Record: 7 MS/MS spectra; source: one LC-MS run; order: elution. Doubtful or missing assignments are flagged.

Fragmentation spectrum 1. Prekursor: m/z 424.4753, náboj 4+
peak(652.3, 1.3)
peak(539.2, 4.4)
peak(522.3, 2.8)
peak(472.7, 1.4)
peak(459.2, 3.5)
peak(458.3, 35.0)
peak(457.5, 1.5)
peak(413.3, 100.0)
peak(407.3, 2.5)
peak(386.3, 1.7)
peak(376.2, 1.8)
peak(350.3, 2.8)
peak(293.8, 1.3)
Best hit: (tmt)-LDPHN(deam)HVLYSNR (confidence 80%); or other (confidence 20%)
Ion assignments:
413.3: y10+++
458.3: b2
459.2: b2 isotope
539.2: y4

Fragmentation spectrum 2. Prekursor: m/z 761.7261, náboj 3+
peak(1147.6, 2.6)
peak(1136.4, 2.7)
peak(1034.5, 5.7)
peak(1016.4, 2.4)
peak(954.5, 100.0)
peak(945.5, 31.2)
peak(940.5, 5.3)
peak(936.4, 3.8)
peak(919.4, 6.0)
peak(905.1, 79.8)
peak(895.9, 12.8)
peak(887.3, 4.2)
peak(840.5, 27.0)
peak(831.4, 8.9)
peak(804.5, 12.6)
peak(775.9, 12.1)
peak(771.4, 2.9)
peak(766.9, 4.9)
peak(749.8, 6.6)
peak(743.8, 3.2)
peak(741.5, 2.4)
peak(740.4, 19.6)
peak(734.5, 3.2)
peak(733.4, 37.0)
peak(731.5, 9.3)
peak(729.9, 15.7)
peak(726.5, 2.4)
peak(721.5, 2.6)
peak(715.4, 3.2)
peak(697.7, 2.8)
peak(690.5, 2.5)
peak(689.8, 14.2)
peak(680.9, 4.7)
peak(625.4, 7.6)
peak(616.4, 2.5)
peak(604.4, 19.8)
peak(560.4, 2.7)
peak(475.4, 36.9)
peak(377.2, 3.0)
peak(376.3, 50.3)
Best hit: K(tmt)MEDSVGC(cam)LETAEEVK(tmt) (confidence 50%); or (tmt)-KMEDSVGC(cam)LETAEEVK(tmt) (confidence 45%)
Protein: Myosin-9 (MYH9, P35579)
Ion assignments for the first candidate:
376.3: y1
377.2: y1 isotope
475.4: y2
604.4: y3
616.4: b9-H2O++
625.4: b9++
680.9: b10-H2O++
689.8: b10++
731.5: b11-H2O++
733.4: y4
734.5: y4 isotope
740.4: b11++
775.9: y12++ or b12++
804.5: y5
831.4: b13-H2O++
840.5: b13++
895.9: b14-H2O++
905.1: b14++
919.4: b6
945.5: b15-H2O++
954.5: b15++
1034.5: y7
1136.4: b8
1147.6: y8

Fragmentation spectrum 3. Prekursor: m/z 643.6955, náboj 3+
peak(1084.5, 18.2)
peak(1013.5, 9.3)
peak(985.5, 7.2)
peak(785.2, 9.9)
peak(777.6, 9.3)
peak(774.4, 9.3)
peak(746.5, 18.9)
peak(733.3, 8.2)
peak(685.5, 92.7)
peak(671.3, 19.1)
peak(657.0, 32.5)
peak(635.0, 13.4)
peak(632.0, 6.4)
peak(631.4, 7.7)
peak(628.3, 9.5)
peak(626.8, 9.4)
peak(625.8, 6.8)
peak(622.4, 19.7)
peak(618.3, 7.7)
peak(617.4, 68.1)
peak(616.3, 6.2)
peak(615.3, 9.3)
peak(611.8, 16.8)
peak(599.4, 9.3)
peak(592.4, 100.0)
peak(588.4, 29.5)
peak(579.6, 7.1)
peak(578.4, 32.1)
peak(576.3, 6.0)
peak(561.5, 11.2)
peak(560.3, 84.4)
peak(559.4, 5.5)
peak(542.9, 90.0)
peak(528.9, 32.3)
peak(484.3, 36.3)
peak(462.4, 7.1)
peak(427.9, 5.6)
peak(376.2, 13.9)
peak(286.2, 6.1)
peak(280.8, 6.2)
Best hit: unidentified

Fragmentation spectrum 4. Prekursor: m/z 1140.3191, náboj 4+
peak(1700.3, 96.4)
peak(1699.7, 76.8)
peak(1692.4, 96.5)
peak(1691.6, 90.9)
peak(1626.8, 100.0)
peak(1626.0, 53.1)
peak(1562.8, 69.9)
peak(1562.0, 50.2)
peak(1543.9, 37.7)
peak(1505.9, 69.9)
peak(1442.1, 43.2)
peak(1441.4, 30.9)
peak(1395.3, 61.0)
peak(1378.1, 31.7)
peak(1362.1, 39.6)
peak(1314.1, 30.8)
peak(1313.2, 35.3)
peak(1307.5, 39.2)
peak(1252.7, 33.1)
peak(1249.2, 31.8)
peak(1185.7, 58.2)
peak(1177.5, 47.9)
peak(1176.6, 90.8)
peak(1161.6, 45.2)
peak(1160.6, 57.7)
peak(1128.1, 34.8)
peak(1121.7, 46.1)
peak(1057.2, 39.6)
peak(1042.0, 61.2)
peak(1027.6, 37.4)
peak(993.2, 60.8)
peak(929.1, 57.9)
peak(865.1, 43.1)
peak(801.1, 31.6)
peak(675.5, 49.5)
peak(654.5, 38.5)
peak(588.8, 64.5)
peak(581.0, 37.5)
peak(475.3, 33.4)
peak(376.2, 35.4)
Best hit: (tmt)-TQHEEFVTSLAQQQQQQQQQQQQLQM(ox)PQMEAEVK(tmt) isolated at M+1 (confidence 55%); or (tmt)-TQHEEFVTSLAQQ(deam)QQQQQQQQQQLQMPQM(ox)EAEVK(tmt) (confidence 5%); or other (confidence 40%)
Ion assignments for the first candidate:
376.2: y1
475.3: y2
581.0: y8++
654.5: y9++
675.5: y4
801.1: b12++
865.1: b13++
929.1: b14++
993.2: b15++
1057.2: b16++
1160.6: y8
1161.6: y8 isotope
1249.2: b19++
1307.5: y9
1313.2: b20++
1441.4: b22++
1562.0: b24++
1626.0: b25++
1699.7: b26++

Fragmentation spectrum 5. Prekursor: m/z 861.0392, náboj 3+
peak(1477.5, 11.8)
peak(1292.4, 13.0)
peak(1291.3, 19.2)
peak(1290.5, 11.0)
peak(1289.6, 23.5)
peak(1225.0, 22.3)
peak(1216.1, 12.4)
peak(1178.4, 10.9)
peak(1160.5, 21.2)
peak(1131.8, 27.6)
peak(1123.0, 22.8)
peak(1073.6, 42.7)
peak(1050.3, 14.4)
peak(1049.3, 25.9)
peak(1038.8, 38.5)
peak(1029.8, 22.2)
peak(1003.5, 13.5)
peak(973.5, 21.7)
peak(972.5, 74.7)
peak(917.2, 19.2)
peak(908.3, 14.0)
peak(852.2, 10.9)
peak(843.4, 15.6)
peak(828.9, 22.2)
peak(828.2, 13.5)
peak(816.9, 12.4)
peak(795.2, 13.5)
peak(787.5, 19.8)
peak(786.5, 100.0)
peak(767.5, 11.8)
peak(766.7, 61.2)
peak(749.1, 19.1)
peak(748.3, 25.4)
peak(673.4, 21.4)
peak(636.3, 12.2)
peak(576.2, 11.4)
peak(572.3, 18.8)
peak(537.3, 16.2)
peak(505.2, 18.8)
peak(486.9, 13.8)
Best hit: (tmt)-DNLTLWTSENQ(deam)GDEGDAGEGEN (confidence 50%); or (tmt)-DNLTLWTSEN(deam)QGDEGDAGEGEN (confidence 45%)
Protein: 14-3-3 protein beta/alpha (YWHAB, P31946)
Ion assignments for the first candidate:
486.9: b6++
505.2: y5
572.3: b3
576.2: y6
673.4: b4
748.3: y8
766.7: b11++
786.5: b5
787.5: b5 isotope
972.5: b6
973.5: b6 isotope
1003.5: b16++
1038.8: b17++
1049.3: y11
1050.3: y11 isotope
1073.6: b7
1123.0: b19-H2O++
1160.5: b20++ or b8
1178.4: y12
1216.1: b21-H2O++
1225.0: b21++
1289.6: b9
1290.5: b9 isotope

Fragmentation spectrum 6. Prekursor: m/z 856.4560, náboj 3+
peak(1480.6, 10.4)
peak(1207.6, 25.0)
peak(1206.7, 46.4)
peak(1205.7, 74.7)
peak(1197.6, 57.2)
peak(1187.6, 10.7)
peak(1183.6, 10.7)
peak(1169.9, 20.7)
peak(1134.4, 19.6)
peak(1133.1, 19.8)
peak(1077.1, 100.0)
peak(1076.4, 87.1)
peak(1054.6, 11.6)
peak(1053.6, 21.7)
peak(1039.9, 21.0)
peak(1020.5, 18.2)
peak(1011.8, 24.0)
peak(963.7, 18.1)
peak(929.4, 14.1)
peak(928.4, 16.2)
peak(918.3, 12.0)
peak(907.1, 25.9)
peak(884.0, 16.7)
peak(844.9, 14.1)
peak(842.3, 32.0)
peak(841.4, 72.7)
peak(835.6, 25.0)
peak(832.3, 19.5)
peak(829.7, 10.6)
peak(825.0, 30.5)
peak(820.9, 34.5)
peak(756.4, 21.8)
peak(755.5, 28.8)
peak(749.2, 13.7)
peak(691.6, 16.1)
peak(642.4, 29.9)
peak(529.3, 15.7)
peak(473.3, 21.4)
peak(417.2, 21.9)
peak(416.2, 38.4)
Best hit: (tmt)-ADLLLSTQPGREEGS(fo)PLELER (confidence 85%); or other (confidence 15%)
PTMs: a TMT 6/10/11-plex tag on the N-terminus and formylation on S15 | Protein: Amino acid transporter heavy chain SLC3A2 (SLC3A2, P08195) | Order taken from the database: S6-Q8, P9-R11, G14-L17, E20-R21
Ion assignments:
416.2: b2
417.2: y3
529.3: b3
642.4: b4
691.6: b11++
749.2: y13++
755.5: b5
820.9: b13++
907.1: y16++
928.4: y8
963.7: y17++
1011.8: b17++
1020.5: y18++
1053.6: b8-H2O
1076.4: y19++ or b18++
1133.1: b19++
1134.4: y20++

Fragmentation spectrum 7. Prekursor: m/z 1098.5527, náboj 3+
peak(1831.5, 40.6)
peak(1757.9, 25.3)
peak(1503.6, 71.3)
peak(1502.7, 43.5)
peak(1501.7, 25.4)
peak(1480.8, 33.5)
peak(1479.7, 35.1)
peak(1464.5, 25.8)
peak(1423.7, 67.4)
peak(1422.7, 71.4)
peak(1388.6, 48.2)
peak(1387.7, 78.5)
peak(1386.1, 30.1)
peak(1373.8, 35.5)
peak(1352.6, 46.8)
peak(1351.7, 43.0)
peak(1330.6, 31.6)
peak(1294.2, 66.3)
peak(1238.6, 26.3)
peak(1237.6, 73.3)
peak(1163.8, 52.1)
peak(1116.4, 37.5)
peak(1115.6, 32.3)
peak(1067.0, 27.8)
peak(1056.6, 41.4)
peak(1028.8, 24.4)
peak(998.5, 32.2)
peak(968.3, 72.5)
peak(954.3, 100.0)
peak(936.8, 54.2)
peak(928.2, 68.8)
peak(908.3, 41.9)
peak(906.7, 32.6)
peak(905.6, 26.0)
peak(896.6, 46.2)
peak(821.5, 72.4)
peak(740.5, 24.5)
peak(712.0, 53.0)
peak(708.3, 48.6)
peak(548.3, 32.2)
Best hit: (tmt)-HTGPGILS(fo)M(ox)ANAGPNTNGSQFFIC(cam)TAK(tmt) (confidence 75%); or (tmt)-HT(fo)GPGILSM(ox)ANAGPNTNGSQFFIC(cam)TAK(tmt) (confidence 5%); or other (confidence 20%)
Protein: Peptidyl-prolyl cis-trans isomerase A (PPIA, P62937)
Ion assignments for the first candidate:
548.3: y3
708.3: y4
740.5: b13++
821.5: y5
905.6: b7
954.3: b17++
1028.8: y17++
1115.6: y7
1163.8: b21++
1237.6: b22++
1330.6: y9
1352.6: b11
1373.8: b24++
1387.7: y10
1388.6: y10 isotope
1464.5: y26++
1501.7: y11

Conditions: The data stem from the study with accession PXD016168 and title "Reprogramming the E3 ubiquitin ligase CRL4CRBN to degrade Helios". Sample source (organism): Homo sapiens. Sample details: run type: fraction series; strain: Jurkat; material: cells; health: T-cell acute lymphoblastic leukemia cell line; time: 4 hours; tmt channels: vehicle (DMSO) x3, ALV1 1 µM, ALV2 1 µM; fraction: 4. Protein digestion was performed with trypsin. The instrument was Orbitrap Fusion Lumos, and the fragmentation method was CID. MS2 resolution: low (0.5 m/z tolerance).